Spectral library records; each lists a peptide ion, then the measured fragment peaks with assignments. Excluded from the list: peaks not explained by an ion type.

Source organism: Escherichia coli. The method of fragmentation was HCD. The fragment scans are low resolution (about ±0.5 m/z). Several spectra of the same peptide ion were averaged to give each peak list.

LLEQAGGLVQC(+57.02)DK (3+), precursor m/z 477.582
[227.2, 24] "b2"
[262.1, 28] "y2"
[404.2, 22] "y3-H2O"
[410.3, 33] "y7^2"
[422.2, 59] "y3"
[484.4, 25] "b4"
[550.2, 75] "y4"
[551.2, 25] "y4 iso1"
[585.2, 19] "b11^2"
[649.3, 100] "y5"
[650.3, 30] "y5 iso1"
[669.4, 27] "b7"
[819.5, 19] "y7"
Confidence: near certain, 99%